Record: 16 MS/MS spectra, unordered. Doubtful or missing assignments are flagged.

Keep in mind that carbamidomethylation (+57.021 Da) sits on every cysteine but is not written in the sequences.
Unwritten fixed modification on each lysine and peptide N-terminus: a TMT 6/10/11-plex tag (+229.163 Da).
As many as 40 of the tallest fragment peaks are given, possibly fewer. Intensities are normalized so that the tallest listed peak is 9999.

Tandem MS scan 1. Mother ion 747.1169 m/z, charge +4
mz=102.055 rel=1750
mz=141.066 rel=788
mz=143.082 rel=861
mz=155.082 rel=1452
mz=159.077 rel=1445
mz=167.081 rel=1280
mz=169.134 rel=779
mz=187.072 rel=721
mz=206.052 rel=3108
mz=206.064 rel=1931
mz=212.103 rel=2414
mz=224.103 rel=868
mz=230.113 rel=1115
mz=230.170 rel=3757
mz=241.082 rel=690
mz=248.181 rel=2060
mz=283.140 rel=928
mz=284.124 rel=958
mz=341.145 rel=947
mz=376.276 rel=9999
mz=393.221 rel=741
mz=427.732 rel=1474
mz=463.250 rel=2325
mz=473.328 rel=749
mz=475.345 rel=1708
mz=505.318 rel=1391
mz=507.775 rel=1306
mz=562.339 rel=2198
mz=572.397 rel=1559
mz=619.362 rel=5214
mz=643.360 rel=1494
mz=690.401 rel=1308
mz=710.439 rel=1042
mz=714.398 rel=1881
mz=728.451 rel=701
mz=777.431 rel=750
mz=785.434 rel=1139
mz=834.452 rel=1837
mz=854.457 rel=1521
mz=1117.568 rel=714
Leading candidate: no reliable match

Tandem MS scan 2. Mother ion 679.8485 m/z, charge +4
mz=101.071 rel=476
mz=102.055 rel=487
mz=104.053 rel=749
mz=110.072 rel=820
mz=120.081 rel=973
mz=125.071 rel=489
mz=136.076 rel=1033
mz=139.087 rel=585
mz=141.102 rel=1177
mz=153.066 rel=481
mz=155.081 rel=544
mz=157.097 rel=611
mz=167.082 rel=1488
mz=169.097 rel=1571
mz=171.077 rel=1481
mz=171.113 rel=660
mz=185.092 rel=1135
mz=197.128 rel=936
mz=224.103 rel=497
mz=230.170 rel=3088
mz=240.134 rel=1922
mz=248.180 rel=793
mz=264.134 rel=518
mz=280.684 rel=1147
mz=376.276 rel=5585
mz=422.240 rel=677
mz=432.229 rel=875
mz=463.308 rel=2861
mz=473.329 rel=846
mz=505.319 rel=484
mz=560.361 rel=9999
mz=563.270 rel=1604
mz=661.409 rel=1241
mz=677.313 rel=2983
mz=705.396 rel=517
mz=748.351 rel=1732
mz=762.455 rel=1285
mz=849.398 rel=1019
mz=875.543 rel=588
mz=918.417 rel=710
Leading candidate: unidentified

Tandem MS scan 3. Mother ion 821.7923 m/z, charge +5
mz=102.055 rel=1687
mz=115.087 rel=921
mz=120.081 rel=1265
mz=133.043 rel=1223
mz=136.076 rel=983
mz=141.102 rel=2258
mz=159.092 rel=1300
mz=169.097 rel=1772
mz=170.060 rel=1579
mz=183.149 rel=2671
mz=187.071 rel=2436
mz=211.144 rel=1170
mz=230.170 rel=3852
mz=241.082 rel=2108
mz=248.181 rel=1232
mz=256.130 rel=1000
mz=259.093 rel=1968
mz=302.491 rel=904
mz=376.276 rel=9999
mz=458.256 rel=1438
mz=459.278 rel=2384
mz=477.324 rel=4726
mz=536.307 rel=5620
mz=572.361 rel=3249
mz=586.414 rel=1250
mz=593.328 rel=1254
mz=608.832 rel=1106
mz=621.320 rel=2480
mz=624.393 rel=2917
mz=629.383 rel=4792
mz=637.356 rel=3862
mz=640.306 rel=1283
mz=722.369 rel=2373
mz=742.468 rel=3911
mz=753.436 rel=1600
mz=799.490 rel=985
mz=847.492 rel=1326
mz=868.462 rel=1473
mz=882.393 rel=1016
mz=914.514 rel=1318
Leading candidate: unidentified

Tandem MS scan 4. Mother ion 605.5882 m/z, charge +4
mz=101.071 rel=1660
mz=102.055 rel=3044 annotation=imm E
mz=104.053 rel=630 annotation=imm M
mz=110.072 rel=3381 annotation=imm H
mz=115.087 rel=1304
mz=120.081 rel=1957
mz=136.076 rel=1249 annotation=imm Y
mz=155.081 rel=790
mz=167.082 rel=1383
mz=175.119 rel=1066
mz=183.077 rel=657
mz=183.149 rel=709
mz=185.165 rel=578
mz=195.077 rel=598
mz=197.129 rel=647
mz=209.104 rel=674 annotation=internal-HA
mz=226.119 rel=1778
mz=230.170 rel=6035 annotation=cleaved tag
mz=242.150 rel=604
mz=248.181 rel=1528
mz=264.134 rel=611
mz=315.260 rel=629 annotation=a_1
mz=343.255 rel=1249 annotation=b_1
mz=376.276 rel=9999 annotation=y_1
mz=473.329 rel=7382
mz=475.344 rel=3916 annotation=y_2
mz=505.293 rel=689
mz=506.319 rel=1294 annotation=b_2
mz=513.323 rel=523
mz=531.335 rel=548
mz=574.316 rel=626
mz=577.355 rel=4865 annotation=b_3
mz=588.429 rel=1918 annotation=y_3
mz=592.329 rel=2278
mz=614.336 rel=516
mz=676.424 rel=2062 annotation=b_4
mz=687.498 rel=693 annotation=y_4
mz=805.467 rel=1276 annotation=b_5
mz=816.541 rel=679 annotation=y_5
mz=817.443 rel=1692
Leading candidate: IYAVEASTMAQ[Deamidated]HAEVLVK, moderate; IYAVEASTMAQHAEVLVK via the M+1 peak, very low
Protein: Histone-arginine methyltransferase CARM1 (CARM1, Q86X55)

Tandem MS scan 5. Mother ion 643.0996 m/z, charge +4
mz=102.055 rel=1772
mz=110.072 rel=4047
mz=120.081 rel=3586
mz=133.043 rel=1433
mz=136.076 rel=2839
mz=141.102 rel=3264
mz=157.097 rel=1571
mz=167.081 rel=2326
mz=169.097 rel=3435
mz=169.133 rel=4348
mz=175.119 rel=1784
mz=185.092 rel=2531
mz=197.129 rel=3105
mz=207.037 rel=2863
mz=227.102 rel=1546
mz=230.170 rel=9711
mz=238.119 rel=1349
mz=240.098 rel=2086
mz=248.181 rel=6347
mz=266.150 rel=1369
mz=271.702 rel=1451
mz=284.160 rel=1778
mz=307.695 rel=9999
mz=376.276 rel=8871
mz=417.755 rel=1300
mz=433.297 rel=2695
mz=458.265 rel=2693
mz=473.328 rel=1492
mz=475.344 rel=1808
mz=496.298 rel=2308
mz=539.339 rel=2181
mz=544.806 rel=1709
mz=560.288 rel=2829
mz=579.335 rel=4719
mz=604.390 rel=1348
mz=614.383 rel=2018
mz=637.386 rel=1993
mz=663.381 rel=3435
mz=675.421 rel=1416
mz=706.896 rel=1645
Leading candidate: none found

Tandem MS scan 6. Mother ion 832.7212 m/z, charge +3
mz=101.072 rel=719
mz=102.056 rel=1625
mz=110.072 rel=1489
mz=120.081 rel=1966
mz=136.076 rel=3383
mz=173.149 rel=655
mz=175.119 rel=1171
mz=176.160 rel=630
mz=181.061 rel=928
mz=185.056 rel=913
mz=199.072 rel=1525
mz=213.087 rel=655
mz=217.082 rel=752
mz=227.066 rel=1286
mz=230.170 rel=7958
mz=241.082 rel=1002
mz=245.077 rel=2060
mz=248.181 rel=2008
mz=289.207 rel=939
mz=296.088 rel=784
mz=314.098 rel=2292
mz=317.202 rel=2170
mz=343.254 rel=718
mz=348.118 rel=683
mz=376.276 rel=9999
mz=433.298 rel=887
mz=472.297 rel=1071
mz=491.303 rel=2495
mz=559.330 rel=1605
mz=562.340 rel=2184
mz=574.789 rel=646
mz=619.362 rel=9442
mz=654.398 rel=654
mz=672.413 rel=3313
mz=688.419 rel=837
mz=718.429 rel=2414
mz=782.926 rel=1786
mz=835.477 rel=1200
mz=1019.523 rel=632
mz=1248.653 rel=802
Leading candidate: not identified

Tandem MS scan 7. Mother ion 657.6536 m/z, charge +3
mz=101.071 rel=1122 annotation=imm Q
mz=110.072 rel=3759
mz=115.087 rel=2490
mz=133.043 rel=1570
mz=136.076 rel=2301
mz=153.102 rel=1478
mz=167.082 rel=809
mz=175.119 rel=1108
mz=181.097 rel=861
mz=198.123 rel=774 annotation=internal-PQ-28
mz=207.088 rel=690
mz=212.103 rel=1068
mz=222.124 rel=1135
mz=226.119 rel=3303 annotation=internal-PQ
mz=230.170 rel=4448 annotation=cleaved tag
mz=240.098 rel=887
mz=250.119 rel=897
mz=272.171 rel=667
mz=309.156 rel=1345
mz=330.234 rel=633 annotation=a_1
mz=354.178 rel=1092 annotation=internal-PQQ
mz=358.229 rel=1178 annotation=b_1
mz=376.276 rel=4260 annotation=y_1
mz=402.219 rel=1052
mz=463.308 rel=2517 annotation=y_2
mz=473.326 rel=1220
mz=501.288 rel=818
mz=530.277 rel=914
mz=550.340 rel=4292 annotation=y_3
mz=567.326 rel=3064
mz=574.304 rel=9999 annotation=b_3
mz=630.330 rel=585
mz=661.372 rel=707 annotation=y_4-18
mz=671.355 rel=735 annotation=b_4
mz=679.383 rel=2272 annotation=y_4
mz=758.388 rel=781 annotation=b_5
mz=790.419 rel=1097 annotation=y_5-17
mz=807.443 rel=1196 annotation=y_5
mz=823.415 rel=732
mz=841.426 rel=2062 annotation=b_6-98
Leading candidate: QTDPST[Phospho]PQQESSK, high
Modified residues: phosphorylation on T6
Monoisotopic mass: 1969.9400 Da
Precursor error: -0.5 ppm
Protein: Cyclin-dependent kinase 13 (CDK13, Q14004)
Stretches of unproven order: T2-D3, T6-Q8

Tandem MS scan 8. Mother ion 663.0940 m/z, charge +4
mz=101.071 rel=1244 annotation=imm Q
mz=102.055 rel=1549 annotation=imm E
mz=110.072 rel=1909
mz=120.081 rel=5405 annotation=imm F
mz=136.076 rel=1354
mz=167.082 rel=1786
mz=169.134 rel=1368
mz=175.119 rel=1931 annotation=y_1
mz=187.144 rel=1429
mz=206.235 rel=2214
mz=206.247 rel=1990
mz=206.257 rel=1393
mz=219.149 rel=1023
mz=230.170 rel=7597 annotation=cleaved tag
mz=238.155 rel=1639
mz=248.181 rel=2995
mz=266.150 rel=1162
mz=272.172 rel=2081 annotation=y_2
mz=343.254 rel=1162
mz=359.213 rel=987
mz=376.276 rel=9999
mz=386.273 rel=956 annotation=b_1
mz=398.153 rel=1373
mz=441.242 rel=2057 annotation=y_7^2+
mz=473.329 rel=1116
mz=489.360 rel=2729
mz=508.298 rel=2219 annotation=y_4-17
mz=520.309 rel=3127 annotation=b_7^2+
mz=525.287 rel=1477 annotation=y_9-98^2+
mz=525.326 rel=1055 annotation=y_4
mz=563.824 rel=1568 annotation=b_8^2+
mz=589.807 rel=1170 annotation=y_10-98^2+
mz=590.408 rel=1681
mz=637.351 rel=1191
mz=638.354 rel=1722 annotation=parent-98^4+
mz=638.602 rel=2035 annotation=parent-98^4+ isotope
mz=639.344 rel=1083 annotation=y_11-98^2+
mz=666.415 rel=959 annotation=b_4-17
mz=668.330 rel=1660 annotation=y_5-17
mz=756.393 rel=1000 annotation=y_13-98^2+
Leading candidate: RPLSIQDSFVEVS[Phospho]PVCPRPR via the M+1 peak, very high
Modified residues: phosphorylation on S13
Monoisotopic mass: 2647.3508 Da
Protein: Semaphorin-4B (SEMA4B, Q9NPR2)
Stretches of unproven order: P2-D7, F9-S13, P14-C16, P17-R18

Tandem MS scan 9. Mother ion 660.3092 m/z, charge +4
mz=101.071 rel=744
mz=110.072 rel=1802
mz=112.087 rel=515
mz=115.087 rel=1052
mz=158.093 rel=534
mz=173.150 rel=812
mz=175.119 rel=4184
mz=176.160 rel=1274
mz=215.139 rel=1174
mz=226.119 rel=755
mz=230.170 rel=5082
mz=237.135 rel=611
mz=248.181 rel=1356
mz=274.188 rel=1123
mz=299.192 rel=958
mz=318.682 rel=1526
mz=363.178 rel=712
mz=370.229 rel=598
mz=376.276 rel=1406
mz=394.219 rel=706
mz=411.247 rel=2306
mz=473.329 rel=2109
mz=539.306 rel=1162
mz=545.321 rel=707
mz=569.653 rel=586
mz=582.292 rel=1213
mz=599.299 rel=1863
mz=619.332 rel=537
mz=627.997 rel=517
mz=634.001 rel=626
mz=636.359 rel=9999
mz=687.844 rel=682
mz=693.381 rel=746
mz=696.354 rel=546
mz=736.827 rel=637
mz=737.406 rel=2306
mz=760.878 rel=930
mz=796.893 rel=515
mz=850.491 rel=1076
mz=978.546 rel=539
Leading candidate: no peptide assigned

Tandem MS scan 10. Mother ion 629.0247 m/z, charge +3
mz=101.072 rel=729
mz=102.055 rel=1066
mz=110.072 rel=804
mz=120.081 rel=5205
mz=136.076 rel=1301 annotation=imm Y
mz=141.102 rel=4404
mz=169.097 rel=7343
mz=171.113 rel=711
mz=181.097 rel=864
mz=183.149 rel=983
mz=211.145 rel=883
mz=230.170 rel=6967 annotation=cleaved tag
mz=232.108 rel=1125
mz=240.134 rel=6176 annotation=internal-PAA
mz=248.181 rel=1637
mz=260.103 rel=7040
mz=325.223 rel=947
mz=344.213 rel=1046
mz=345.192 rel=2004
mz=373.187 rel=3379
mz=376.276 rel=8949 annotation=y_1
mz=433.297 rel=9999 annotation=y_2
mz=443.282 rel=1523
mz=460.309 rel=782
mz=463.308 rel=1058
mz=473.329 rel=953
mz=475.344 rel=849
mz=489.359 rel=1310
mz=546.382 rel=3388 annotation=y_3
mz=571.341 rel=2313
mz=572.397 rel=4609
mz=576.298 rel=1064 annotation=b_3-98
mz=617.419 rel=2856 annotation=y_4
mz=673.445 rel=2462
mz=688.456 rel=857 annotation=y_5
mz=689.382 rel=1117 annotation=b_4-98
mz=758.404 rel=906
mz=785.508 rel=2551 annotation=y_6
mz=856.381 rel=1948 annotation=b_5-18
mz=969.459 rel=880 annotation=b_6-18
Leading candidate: YNS[Phospho]LSILPAALGK, very high
Modified residues: phosphorylation on S3
Monoisotopic mass: 1884.0527 Da
Precursor error: -0.3 ppm
Protein: Prostamide/prostaglandin F synthase (PRXL2B, Q8TBF2)
Stretches of unproven order: Y1-L7

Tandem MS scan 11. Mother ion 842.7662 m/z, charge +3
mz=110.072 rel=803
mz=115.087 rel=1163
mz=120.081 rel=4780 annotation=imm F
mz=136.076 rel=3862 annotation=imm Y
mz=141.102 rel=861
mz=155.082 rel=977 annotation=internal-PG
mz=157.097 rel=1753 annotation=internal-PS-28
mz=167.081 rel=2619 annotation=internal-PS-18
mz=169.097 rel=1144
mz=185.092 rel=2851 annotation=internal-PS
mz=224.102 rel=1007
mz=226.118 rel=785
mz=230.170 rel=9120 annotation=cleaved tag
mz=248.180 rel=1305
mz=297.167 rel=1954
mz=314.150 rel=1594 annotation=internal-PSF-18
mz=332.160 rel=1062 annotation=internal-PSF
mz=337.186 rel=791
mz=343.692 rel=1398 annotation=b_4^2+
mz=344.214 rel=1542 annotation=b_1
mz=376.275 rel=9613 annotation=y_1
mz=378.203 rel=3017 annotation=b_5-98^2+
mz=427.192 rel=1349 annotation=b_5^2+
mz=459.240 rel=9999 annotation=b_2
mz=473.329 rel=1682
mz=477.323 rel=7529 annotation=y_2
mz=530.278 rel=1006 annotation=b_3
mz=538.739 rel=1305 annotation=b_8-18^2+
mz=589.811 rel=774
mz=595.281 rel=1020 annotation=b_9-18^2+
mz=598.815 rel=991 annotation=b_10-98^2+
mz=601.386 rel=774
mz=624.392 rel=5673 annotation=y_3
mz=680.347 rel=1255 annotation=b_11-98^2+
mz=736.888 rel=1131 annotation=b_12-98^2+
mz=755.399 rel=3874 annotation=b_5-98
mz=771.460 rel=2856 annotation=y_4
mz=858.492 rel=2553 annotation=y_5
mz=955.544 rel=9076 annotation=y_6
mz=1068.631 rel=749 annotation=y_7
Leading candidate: NDARS[Phospho]PGSISYLPSFFTK via the M+1 peak, very high
Modified residues: phosphorylation on S5
Monoisotopic mass: 2524.2769 Da
Protein: Nuclear receptor corepressor 1 (NCOR1, O75376)
Stretches of unproven order: P6-Y11

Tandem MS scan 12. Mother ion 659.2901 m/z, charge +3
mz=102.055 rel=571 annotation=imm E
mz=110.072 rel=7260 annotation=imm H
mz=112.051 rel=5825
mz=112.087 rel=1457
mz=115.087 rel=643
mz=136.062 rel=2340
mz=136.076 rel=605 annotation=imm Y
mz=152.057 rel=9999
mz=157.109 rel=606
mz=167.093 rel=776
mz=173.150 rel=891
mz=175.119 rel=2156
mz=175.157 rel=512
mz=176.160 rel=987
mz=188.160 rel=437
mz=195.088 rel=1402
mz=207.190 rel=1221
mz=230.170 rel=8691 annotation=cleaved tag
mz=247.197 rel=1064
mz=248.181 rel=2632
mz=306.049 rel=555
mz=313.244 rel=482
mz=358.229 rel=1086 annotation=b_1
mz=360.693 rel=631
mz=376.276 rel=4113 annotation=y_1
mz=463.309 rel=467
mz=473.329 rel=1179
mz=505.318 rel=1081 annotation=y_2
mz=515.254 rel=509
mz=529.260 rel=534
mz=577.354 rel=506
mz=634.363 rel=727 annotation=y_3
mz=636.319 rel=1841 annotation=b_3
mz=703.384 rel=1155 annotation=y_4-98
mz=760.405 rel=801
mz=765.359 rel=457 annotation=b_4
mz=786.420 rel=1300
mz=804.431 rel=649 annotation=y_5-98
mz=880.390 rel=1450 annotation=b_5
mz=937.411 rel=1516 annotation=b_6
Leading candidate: QYDEDGHTS[Phospho]EEK, moderate; QYDEDGHT[Phospho]SEEK, very low
Protein: Kinesin light chain 4 (KLC4, Q9NSK0)

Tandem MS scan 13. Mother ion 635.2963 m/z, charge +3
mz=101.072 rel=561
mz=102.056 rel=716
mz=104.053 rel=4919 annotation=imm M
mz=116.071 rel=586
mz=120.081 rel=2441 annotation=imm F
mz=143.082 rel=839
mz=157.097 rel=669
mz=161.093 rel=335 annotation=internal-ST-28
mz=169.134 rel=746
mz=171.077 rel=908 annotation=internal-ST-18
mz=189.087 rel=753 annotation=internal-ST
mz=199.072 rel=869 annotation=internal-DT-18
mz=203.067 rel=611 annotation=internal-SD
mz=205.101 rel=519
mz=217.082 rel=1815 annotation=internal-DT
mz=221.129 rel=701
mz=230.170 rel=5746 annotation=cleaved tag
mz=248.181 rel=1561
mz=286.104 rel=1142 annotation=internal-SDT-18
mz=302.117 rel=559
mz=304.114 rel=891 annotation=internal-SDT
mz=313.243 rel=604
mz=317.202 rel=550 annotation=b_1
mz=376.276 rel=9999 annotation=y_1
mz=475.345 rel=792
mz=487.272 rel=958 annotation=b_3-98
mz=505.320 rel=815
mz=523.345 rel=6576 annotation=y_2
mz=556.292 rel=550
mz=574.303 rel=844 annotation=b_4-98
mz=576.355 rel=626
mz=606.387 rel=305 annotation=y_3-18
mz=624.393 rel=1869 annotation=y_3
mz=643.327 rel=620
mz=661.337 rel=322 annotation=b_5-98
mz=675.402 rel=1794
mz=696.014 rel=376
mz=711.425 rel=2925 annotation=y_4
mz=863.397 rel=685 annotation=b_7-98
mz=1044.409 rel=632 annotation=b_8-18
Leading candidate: STS[Phospho]SSSDTMSTFK, very low; ST[Phospho]SSSSDTMSTFK, very low; STSS[Phospho]SSDTMSTFK, very low; STSSS[Phospho]SDTMSTFK, very low
Protein: SLIT-ROBO Rho GTPase-activating protein 1 (SRGAP1, Q7Z6B7)

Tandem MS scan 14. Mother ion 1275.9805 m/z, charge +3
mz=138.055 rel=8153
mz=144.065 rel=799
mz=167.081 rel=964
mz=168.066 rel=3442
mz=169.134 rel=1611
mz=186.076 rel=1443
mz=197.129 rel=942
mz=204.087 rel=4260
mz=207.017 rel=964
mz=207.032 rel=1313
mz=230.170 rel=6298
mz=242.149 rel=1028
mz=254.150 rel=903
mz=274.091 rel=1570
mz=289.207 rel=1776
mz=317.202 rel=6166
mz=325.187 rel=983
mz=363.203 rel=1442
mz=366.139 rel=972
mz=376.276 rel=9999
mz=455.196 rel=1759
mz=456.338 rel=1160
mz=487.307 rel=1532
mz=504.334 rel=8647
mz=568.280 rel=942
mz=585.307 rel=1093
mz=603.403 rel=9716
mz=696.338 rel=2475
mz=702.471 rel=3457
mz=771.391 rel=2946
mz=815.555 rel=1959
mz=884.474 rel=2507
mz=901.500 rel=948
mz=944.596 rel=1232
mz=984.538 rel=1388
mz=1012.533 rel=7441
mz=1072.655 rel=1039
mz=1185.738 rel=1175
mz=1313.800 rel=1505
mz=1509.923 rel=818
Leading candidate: unidentified

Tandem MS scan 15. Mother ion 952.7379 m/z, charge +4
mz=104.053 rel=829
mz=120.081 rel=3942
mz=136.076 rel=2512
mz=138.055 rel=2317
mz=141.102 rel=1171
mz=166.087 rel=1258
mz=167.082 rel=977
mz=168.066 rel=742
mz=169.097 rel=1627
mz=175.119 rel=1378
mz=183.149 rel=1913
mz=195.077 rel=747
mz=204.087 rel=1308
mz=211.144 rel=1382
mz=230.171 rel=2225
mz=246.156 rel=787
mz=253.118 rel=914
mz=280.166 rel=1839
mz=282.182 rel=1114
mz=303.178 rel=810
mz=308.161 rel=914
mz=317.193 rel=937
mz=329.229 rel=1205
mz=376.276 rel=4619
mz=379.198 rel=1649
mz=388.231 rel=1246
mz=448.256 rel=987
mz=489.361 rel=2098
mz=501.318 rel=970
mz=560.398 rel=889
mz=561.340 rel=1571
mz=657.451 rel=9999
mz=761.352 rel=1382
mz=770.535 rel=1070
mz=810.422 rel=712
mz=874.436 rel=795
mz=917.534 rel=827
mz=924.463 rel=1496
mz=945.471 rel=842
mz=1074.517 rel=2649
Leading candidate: no peptide assigned

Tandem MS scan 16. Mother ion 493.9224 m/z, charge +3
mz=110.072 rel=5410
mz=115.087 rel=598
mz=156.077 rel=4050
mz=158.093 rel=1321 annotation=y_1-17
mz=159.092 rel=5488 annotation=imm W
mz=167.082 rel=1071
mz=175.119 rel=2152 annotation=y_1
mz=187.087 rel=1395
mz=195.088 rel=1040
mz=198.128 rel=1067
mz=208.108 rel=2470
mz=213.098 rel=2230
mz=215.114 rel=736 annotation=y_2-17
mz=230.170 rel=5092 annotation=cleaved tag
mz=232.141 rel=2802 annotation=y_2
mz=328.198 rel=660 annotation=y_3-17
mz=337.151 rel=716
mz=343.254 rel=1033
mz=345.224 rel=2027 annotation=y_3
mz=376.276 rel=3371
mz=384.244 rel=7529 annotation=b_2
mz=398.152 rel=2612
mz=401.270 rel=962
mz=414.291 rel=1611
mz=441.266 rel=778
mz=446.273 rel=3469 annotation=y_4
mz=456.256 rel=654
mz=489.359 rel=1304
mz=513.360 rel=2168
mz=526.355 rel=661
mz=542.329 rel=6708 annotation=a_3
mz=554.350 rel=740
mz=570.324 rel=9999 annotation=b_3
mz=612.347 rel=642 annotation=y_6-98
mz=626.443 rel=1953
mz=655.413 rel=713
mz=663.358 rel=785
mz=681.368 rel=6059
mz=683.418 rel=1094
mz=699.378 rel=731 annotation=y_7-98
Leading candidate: PGWLSS[Phospho]PTLGR, moderate; PGWLS[Phospho]SPTLGR, very low
Protein: E3 ubiquitin-protein ligase RNF123 (RNF123, Q5XPI4)

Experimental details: The sample was prepared from Homo sapiens. The instrument was Q Exactive.